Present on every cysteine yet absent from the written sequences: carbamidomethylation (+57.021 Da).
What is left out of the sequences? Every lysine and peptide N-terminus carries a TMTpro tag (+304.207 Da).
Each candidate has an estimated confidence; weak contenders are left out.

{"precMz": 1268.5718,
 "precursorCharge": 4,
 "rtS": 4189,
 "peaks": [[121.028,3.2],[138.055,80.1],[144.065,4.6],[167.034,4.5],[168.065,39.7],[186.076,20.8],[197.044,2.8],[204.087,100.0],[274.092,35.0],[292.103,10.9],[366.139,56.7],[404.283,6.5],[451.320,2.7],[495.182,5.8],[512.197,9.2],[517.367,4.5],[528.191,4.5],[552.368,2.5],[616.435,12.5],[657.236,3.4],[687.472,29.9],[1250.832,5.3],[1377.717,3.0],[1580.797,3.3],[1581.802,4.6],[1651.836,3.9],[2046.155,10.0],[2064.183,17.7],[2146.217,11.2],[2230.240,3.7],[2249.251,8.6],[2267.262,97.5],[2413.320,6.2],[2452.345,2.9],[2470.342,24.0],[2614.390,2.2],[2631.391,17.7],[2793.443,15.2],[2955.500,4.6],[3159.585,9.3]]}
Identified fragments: 204.087 -> oxonium HexNAc; 2267.262 -> Y1; 138.055 -> oxonium HexNAc fragment; 366.139 -> oxonium HexHexNAc; 168.065 -> oxonium HexNAc-2H2O; 274.092 -> oxonium NeuAc-H2O; 687.472 -> b(4); 2470.342 -> Y2; 186.076 -> oxonium HexNAc-H2O; 2064.183 -> Y0; 616.435 -> b(3); 292.103 -> oxonium NeuAc; 512.197 -> oxonium HexHexNAcFuc; 404.283 -> b(1); 2413.320 -> Y1+Fuc; 144.065 -> oxonium HexNAc fragment; 517.367 -> b(2); 528.191 -> oxonium Hex2HexNAc; 657.236 -> oxonium HexHexNAcNeuAc; 1377.717 -> y(10); 451.320 -> y(1); 552.368 -> y(2)
Top hit: VLVAPPSEEAN(+3007.06)TTK, probable
Modified residues: an N-glycan of composition HexNAc5Hex6Fuc1NeuAc3 on N11
Molecular formula: C194[13C]14H342N26[15N]4O112
Monoisotopic mass: 5070.2339 Da
Mass error: +4.8 ppm
Share of listed intensity explained: 83%
Neutral mass: 5070.258 Da

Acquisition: The biological material was derived from Rattus norvegicus. Sample details: material: hippocampus; time: aged (70 weeks old at start); tmt mix: ethanol gavage and water gavage rats; fraction: 22. Digested with trypsin. Data were collected on Q Exactive HF.